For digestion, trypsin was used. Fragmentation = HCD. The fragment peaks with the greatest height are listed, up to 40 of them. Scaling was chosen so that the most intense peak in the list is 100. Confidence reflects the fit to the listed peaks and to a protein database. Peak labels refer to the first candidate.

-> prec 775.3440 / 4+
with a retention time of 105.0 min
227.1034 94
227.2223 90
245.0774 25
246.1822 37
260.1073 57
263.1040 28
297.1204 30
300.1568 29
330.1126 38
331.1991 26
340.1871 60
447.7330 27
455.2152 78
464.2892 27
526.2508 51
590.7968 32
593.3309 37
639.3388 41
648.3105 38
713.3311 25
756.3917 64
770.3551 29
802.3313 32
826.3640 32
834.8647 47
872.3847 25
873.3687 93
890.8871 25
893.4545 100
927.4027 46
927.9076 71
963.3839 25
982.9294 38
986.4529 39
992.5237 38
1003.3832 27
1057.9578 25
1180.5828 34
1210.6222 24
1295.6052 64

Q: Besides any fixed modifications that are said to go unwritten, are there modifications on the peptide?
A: Yes; deamidation on N17.

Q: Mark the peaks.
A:
mz,ion
893.4545,y7
227.1034,internal EP
873.3687,b8
455.2152,internal PEID
927.9076,y16^2 13C
1295.6052,y11
756.3917,y6
340.1871,internal PEI
260.1073,internal MQ
526.2508,internal PEIDA
834.8647,y14^2
927.4027,y16^2
639.3388,internal PEIDAL
986.4529,b9
982.9294,y17-17^2
330.1126,b3-18
992.5237,y8
648.3105,y11^2
246.1822,y2
593.3309,y5
1180.5828,y10
802.3313,b7
590.7968,y10^2
300.1568,internal IDA
464.2892,y4
245.0774,internal ED

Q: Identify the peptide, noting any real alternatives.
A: MSEPEIDALMQGQEDEN[Deamidated]GMVHYEAFVK (0.99)

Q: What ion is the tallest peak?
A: The m/z 893.4545 peak is y7, meaning the last 7 residues (HYEAFVK), charge 1+.

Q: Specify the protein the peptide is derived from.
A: Fast skeletal muscle myosin light polypeptide 3 (mylz3, Q9I8U7), residues 120 to 146.

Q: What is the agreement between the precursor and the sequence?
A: Theory gives m/z 775.3411; the error is then +3.7 ppm.

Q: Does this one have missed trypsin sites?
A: The peptide contains none.